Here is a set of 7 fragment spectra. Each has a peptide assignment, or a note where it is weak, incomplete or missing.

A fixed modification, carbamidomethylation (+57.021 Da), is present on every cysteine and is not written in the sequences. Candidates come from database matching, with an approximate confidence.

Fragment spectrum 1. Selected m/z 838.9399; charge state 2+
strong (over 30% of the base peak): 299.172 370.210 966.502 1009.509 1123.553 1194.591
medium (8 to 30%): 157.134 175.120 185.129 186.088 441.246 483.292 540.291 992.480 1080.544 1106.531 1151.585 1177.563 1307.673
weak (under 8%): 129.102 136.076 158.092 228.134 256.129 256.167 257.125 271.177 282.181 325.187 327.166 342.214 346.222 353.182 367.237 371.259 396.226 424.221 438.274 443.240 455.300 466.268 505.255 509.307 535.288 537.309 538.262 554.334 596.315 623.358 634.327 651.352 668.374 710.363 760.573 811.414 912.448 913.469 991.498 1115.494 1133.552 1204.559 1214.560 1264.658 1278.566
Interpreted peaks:
  136.076 Imm-Y
  157.134 a2
  158.092 y1-NH3
  175.120 y1
  185.129 b2
  186.088 internal NA
  228.134 internal IN
  256.167 internal ALA
  271.177 a3
  299.172 b3
  342.214 a4
  346.222 y2
  353.182 b4-NH3
  370.210 b4
  396.226 internal LANP
  455.300 a5
  466.268 b5-NH3
  483.292 b5
  505.255 y8^2+
  537.309 b6-NH3
  554.334 b6
  596.315 y4
  651.352 b7-NH3
  668.374 b7
  710.363 y5
  811.414 y6
  912.448 y7
  991.498 y8-H2O
  992.480 y8-NH3
  1009.509 y8
  1106.531 y9-NH3
  1123.553 y9
  1151.585 b12-NH3
  1177.563 y10-NH3
  1194.591 y10
  1307.673 y11
Proposed sequence: AINALANPTTNSYK[Carbamyl]R - 90%

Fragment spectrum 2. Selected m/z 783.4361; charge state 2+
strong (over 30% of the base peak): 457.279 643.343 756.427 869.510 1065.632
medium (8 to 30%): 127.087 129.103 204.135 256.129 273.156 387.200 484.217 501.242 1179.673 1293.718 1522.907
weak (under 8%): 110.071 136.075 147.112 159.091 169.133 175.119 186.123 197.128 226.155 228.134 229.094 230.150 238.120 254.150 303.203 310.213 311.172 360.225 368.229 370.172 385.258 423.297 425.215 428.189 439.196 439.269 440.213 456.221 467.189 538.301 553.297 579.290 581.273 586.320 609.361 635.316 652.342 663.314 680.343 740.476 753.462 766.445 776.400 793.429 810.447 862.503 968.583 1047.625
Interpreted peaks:
  129.103 y1-H2O
  147.112 y1
  169.133 internal PV-CO
  186.123 y2-H2O
  197.128 internal PV
  204.135 y2
  229.094 internal NN
  254.150 internal PGV
  256.129 b2-NH3
  273.156 b2
  303.203 y3
  310.213 internal PVL
  311.172 internal NPV
  360.225 y4
  370.172 b3-NH3
  387.200 b3
  423.297 internal PVLI
  425.215 internal NNPV
  457.279 y5
  484.217 b4-NH3
  501.242 b4
  581.273 b5-NH3
  586.320 y6
  609.361 internal PVLIGE
  643.343 y7
  680.343 b6-NH3
  756.427 y8
  793.429 b7-NH3
  810.447 b7
  869.510 y9
  968.583 y10
  1047.625 y11-H2O
  1065.632 y11
  1179.673 y12
  1293.718 y13
Proposed sequence: TK[Carbamyl]NNPVLIGEPGVGK - 90%

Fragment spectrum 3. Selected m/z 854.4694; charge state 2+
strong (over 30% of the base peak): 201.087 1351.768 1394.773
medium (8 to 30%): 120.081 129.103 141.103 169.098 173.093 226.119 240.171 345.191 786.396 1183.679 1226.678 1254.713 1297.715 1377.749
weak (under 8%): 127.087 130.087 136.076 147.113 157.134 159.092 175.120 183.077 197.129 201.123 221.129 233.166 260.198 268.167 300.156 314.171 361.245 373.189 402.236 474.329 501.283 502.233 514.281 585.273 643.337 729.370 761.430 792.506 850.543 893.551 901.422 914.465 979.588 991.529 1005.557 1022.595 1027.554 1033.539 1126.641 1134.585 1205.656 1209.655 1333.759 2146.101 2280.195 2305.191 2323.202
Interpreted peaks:
  120.081 Imm-F
  129.103 y1-H2O
  130.087 y1-NH3
  147.113 y1
  173.093 a2
  183.077 b2-H2O
  201.087 b2
  226.119 internal PAG
  260.198 y2
  314.171 b3
  361.245 y3
  373.189 internal PAGF
  474.329 y4
  502.233 internal PAGFE
  792.506 y6
  893.551 y7
  1005.557 y8-NH3
  1022.595 y8
  1209.655 y10-NH3
  1226.678 y10
  1297.715 y11
  1377.749 y12-NH3
  1394.773 y12
Proposed sequence: EAIPAGFETFK[Carbamyl]LTLK - 85%; else something else - 15%

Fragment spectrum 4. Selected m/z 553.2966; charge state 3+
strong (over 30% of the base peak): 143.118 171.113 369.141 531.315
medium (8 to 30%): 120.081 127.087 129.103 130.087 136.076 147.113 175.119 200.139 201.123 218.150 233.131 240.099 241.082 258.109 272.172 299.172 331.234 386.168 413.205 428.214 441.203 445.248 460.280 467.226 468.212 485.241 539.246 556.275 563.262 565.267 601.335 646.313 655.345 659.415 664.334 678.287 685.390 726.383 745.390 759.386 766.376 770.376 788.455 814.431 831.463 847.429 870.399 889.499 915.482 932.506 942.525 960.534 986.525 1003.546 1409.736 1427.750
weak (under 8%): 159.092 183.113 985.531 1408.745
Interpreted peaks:
  129.103 y1-H2O
  130.087 y1-NH3
  143.118 a2
  147.113 y1
  171.113 b2
  200.139 y2-H2O
  201.123 y2-NH3
  218.150 y2
  240.099 internal QE-H2O
  258.109 internal QE
  299.172 b3
  331.234 y3
  386.168 internal QEQ
  428.214 b4
  460.280 y4
  531.315 y5
  539.246 b5-NH3
  556.275 b5
  655.345 b6
  664.334 b12^2+
  685.390 y6-NH3
  726.383 b7
  814.431 y7-NH3
  831.463 y7
  915.482 y8-NH3
  932.506 y8
  985.531 y9-H2O
  986.525 y9-NH3
  1003.546 y9
Proposed sequence: AVQEQVATEK[Carbamyl]AELAK - 90%

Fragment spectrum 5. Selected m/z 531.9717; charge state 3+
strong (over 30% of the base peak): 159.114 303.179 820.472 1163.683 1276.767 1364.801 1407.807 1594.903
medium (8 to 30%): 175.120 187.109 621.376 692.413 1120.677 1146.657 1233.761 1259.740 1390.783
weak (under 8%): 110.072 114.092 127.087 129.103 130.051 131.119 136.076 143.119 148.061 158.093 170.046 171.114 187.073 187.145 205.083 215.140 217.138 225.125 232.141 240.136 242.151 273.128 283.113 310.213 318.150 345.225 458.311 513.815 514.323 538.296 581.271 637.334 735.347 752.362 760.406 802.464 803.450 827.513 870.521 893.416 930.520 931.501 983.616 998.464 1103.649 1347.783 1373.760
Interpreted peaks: nothing assigned
Proposed sequence: no reliable match

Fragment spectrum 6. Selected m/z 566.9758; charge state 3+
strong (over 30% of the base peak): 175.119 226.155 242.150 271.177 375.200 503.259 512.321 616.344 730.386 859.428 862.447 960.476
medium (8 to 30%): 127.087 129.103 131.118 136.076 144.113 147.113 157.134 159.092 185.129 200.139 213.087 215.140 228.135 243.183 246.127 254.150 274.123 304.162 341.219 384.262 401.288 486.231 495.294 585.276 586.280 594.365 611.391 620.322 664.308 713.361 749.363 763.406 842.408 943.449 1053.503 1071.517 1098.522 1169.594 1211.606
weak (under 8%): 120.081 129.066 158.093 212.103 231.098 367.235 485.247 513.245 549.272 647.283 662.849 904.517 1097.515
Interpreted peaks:
  127.087 b2-H2O^2+
  144.113 a1
  158.093 y1-NH3
  175.119 y1
  200.139 internal QV-CO
  213.087 internal TE-H2O
  228.135 internal QV
  231.098 internal TE
  242.150 internal LQ
  243.183 a2
  254.150 b2-NH3
  271.177 b2
  304.162 y2
  341.219 internal VLQ
  367.235 b3-NH3
  375.200 y3
  384.262 b3
  485.247 y4-H2O
  486.231 y4-NH3
  495.294 b4-NH3
  503.259 y4
  512.321 b4
  594.365 b5-NH3
  611.391 b5
  616.344 y5
  713.361 y6-NH3
  730.386 y6
  842.408 y7-NH3
  859.428 y7
  943.449 y8-NH3
  960.476 y8
  1071.517 y9-NH3
  1169.594 y10-H2O
Proposed sequence: [Carbamyl]-KVLQVQTENLQAER - 45%; else K[Carbamyl]VLQVQTENLQAER - 45%
The site of the modification is ambiguous.

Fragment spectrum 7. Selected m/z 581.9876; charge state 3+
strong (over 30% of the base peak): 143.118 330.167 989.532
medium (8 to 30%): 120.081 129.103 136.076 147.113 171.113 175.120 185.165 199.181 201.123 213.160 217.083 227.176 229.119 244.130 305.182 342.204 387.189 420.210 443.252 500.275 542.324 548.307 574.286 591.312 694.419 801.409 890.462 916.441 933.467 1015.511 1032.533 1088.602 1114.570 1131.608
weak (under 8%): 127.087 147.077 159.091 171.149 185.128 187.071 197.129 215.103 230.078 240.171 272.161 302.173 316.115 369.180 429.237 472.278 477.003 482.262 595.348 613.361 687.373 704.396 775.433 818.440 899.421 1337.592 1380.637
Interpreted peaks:
  129.103 y1-H2O
  143.118 a2
  147.113 y1
  171.113 b2
  185.165 internal LV-CO
  199.181 internal IL-CO
  201.123 internal DI-CO
  213.160 internal LV
  215.103 internal VD
  217.083 internal TD
  227.176 internal IL
  229.119 internal DI
  230.078 internal DN
  272.161 b3
  305.182 y3
  330.167 internal ITD
  342.204 internal DIL
  369.180 b4-H2O
  387.189 b4
  420.210 y4
  443.252 internal ITDI
  472.278 a5
  482.262 b5-H2O
  500.275 b5
  574.286 y5-NH3
  591.312 y5
  595.348 b6-H2O
  613.361 b6
  687.373 y6-NH3
  694.419 b7-H2O
  704.396 y6
  801.409 y7-NH3
  818.440 y7
  916.441 y8-NH3
  933.467 y8
  1015.511 y9-NH3
  1032.533 y9
  1114.570 y10-NH3
  1131.608 y10
Proposed sequence: GITDILVVDNLK[Carbamyl]DGTK - 90%

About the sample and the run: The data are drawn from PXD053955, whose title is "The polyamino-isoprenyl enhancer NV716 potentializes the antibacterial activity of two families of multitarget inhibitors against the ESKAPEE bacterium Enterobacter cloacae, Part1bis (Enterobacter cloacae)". The sample was sourced from Enterobacter cloacae. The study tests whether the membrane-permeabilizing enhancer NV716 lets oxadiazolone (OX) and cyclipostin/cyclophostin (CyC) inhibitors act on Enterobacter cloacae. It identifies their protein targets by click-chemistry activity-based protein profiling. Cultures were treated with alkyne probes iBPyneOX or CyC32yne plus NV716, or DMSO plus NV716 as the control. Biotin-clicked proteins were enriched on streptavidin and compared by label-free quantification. Digestion of the proteins employed trypsin. The mass spectrometer was Q Exactive Plus. Multiply charged fragments may be listed at their singly charged m/z, since the data were charge-deconvoluted.